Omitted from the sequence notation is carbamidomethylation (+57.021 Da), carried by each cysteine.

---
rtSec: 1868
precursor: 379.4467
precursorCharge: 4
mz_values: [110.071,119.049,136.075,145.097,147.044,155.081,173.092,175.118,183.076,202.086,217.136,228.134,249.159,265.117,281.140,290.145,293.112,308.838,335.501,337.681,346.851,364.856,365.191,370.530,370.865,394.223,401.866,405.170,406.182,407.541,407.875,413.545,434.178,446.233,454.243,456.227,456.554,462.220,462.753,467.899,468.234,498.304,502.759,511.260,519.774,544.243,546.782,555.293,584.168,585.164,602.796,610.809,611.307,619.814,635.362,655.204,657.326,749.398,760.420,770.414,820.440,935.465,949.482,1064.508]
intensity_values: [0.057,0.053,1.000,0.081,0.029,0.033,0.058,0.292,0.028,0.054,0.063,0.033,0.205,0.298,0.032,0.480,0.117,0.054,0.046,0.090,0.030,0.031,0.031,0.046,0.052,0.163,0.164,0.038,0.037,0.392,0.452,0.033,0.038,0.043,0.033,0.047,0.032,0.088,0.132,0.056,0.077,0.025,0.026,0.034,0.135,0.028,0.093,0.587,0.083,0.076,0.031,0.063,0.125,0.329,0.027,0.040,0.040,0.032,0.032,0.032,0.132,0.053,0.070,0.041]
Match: LYEANHLIRDDR
Confidence: 99%
Also possible: -
Precursor mass error: -4.0 ppm; Share of listed intensity explained: 65%; Protein: Kelch-like protein 28 (KLHL28, Q9NXS3); Location: 237-248
Fragment assignments: 110.071 -> imm(H); 136.075 -> imm(Y); 175.118 -> y1; 249.159 -> a2; 265.117 -> internal YE-CO; 281.140 -> y4²⁺; 290.145 -> y2; 293.112 -> internal YE; 308.838 -> y7³⁺; 337.681 -> y5²⁺; 346.851 -> y8³⁺; 365.191 -> internal NHL; 370.530 -> y9³⁺; 370.865 -> y9³⁺ iso1; 394.223 -> y6²⁺; 405.170 -> y3; 413.545 -> y10³⁺; 454.243 -> y7-NH3²⁺; 462.753 -> y7²⁺; 467.899 -> y11³⁺; 468.234 -> y11³⁺ iso1; 498.304 -> internal LIRD; 511.260 -> y8-NH3²⁺; 519.774 -> y8²⁺; 544.243 -> y4-NH3; 546.782 -> y9-NH3²⁺; 555.293 -> y9²⁺; 610.809 -> y10-H2O²⁺; 619.814 -> y10²⁺; 657.326 -> y5-NH3; 770.414 -> y6-NH3

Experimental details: The origin of the sample is Homo sapiens. The sample was digested using trypsin. MS/MS fragmentation: HCD.